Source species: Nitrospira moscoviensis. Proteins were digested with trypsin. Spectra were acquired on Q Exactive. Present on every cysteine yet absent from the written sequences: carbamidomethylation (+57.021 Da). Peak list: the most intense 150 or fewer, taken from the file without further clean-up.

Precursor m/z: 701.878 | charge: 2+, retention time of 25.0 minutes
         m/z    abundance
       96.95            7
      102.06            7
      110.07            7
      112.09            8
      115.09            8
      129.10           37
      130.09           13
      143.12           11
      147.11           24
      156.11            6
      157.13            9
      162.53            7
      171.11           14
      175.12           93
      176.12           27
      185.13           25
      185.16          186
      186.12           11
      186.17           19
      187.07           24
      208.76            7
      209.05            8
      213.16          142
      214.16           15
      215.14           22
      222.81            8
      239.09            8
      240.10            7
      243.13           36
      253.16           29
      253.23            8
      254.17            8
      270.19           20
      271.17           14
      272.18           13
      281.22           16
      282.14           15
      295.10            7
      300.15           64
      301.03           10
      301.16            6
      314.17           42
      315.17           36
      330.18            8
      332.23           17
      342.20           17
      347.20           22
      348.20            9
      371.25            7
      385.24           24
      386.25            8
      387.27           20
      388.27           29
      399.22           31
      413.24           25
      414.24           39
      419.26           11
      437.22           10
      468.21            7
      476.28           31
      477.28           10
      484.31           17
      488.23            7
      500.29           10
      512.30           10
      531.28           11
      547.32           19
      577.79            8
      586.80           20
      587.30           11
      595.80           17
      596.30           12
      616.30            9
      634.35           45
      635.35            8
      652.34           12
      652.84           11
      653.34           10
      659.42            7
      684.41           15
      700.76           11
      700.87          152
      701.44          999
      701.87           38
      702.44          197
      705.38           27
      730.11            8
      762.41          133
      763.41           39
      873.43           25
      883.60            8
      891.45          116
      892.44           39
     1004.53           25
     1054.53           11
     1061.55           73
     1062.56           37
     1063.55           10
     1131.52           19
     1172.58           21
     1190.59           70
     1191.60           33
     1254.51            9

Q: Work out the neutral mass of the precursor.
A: The value is 1401.741 Da, the product of (m/z − 1.00728) and 2.

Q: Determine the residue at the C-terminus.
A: K, that is, lysine.

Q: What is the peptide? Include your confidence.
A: VLEGLEGASAGSGKK (prob. 99%)

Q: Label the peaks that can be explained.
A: 185.16 (a2), 213.16 (b2), 762.41 (y9), 891.45 (y10), 1061.55 (y12), 1190.59 (y13), 300.15 (LEG internal), 634.35 (y7), 763.41 (y9 M+1), 701.87 (precursor 2+), 1062.56 (y12 M+1), 129.10 (y1-H2O), 243.13 (LE internal), 1191.60 (y13 M+1), 399.22 (b4), 476.28 (y5), 705.38 (y8), 413.24 (LEGL internal), 873.43 (y10-H2O), 1004.53 (y11), 187.07 (EG internal), 147.11 (y1), 215.14 (LE-CO internal), 1172.58 (y13-H2O), 586.80 (y13-H2O 2+), 547.32 (y6), 186.17 (a2 M+1), 332.23 (y3), 484.31 (a5), 595.80 (y13 2+), 342.20 (b3), 214.16 (b2 M+1), 282.14 (LEG-H2O internal), 171.11 (GL internal), 130.09 (y1-NH3), 596.30 (y13 2+ M+1), 652.34 (y14 2+), 587.30 (y13-H2O 2+ M+1), 419.26 (y4), 652.84 (y14 2+ M+1), 143.12 (GL-CO internal), 186.12 (GK internal), 531.28 (y12 2+), 477.28 (y5 M+1), 512.30 (b5), 437.22 (y10-H2O 2+), 635.35 (y7 M+1), 330.18 (GSGK internal), 102.06 (imm E), 301.16 (LEG internal M+1)

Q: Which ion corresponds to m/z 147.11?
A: Ion y1 is the peak at m/z 147.11: the last residue (K), charge 1+.

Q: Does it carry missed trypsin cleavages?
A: Yes; the enzyme missed 1, after K14.

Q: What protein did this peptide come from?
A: ATP-binding protein (NITMOv2_0506, A0A0K2G8N2), residues 416 to 430.

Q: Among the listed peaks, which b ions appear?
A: b2, b3, b4 and b5.